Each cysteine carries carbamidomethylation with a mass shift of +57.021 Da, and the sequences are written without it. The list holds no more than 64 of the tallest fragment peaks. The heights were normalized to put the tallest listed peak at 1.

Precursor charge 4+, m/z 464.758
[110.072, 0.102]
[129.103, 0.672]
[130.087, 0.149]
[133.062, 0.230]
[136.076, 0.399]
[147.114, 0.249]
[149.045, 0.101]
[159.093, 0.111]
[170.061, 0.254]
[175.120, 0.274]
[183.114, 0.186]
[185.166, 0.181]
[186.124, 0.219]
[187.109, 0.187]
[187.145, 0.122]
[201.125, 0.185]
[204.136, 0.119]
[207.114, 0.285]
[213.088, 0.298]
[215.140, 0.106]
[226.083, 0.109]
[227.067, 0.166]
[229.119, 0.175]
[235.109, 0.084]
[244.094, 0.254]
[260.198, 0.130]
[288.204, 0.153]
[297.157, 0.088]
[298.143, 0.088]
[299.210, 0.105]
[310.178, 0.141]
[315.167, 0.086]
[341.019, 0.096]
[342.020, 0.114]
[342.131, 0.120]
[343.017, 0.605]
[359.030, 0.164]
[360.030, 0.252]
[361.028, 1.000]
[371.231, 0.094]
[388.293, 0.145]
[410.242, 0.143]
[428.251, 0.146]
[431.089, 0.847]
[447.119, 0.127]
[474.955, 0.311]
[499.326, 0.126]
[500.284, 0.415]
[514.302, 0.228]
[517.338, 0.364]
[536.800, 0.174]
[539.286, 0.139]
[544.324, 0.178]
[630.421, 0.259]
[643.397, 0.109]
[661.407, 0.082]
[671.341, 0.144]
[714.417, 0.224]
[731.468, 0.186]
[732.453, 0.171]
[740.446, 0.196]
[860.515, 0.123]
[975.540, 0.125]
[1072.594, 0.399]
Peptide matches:
1. IDQEGKIPDETLEKLK, firm, 99%
Mods: none
Calculated mass: 1854.9939 Da
Explained intensity: 31%
Observed mass: 1855.003 Da
Peak identities:
ion	m/z
y1-H2O	129.103
y1-NH3	130.087
y1	147.114
a2	201.125
b2	229.119
y2	260.198
internal EGK-H2O	297.157
internal GKI	299.210
internal EGK	315.167
internal PDE	342.131
internal LEK	371.231
y3	388.293
internal EGKI	428.251
y4-H2O	499.326
y4	517.338
y9^2+	536.800
y5	630.421
b6	671.341
y6	731.468
y7	860.515
y8	975.540
y9	1072.594

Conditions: The sample was prepared from Homo sapiens. Digestion was done with trypsin. Note that fragmentation was by HCD.